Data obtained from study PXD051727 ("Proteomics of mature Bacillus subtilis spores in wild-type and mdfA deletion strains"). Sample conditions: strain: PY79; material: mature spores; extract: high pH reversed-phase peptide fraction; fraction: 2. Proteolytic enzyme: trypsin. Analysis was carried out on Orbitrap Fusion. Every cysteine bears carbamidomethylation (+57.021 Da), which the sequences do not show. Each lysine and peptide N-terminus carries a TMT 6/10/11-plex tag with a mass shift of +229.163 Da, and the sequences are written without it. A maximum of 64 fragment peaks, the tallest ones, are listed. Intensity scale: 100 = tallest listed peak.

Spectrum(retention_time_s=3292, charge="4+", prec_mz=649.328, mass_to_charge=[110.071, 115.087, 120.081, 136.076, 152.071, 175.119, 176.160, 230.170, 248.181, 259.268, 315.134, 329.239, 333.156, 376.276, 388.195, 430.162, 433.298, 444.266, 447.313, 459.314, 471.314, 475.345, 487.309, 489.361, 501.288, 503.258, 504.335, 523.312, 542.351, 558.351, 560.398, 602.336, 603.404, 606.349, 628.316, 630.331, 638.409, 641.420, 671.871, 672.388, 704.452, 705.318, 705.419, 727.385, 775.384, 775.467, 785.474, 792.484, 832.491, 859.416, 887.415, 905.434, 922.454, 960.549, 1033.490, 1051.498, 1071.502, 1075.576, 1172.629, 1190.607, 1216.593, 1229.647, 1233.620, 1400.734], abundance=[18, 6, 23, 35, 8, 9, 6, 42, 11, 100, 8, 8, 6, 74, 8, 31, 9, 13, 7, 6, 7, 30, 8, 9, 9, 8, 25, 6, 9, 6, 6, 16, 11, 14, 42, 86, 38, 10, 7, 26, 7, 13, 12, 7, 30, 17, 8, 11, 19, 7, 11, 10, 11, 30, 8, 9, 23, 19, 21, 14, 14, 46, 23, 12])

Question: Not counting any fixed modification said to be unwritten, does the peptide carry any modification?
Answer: No, nothing to report.

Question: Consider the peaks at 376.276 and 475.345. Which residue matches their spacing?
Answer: Delta = 99.069; match: valine (V) (residue mass 99.068).

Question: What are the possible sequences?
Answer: VDGEPCTTYIGPDGAGHYVK (99%)

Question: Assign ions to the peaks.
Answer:
mz,ion
376.276,y1
475.345,y2
638.409,y3
775.467,y4
832.491,y5
960.549,y7
1075.576,y8
1172.629,y9
1229.647,y10
671.871,y11(2+)
329.239,b1
444.266,b2
501.288,b3
630.331,b4
727.385,b5
887.415,b6
1071.502,b8-18
602.336,a4
859.416,a6
110.071,imm(H)
136.076,imm(Y)
230.170,intact tag